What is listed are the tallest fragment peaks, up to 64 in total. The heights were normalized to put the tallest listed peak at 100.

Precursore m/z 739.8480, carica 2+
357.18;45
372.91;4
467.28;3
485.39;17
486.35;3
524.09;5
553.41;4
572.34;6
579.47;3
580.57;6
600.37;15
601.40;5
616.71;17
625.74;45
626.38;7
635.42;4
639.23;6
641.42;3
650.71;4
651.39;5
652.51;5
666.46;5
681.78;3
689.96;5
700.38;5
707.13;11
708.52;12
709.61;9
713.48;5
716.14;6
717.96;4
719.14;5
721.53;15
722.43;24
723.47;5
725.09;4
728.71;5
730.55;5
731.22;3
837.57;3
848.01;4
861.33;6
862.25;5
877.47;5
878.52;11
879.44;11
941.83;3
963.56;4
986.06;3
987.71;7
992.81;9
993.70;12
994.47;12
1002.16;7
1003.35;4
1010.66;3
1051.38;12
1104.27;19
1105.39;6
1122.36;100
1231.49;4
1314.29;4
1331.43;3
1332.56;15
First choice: REAEMSC(cam)QLQAR, 85%
Chemical formula: C57H99N21O21S2 | Calculated monoisotopic mass: 1477.6766 Da | Precursor error: +3.3 ppm | Share of listed intensity explained: 29% | Bond coverage: 2 of 11 | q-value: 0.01 | Organism: Trypanosoma brucei | Precursor neutral mass: 1477.681 Da | Residues whose order the peaks leave open: R1-A3, M5-R12
Assignments:
357.18;45 = b3
372.91;4 = n/a
467.28;3 = n/a
485.39;17 = n/a
486.35;3 = n/a
524.09;5 = n/a
553.41;4 = n/a
572.34;6 = n/a
579.47;3 = n/a
580.57;6 = n/a
600.37;15 = b5-17
601.40;5 = b5-17 iso1
616.71;17 = n/a
625.74;45 = n/a
626.38;7 = n/a
635.42;4 = n/a
639.23;6 = n/a
641.42;3 = n/a
650.71;4 = n/a
651.39;5 = n/a
652.51;5 = n/a
666.46;5 = n/a
681.78;3 = n/a
689.96;5 = n/a
700.38;5 = n/a
707.13;11 = n/a
708.52;12 = n/a
709.61;9 = n/a
713.48;5 = n/a
716.14;6 = n/a
717.96;4 = n/a
719.14;5 = n/a
721.53;15 = n/a
722.43;24 = n/a
723.47;5 = n/a
725.09;4 = n/a
728.71;5 = n/a
730.55;5 = n/a
731.22;3 = n/a
837.57;3 = n/a
848.01;4 = n/a
861.33;6 = n/a
862.25;5 = n/a
877.47;5 = n/a
878.52;11 = n/a
879.44;11 = n/a
941.83;3 = n/a
963.56;4 = n/a
986.06;3 = n/a
987.71;7 = n/a
992.81;9 = n/a
993.70;12 = y8
994.47;12 = n/a
1002.16;7 = n/a
1003.35;4 = n/a
1010.66;3 = n/a
1051.38;12 = n/a
1104.27;19 = n/a
1105.39;6 = n/a
1122.36;100 = y9
1231.49;4 = n/a
1314.29;4 = n/a
1331.43;3 = n/a
1332.56;15 = n/a

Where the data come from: The sample material stems from Trypanosoma brucei. Conditions of this sample: material: cell lysate; treatment: affinity pull-down with TbUMSBP2 bait; extract: high-salt eluate, SDS-PAGE gel band, tryptic digest. Enzyme used for proteolysis: trypsin. The instrument was LTQ Orbitrap, and the fragmentation method was CID. Fragment masses are of low resolution, good to about 0.5 m/z.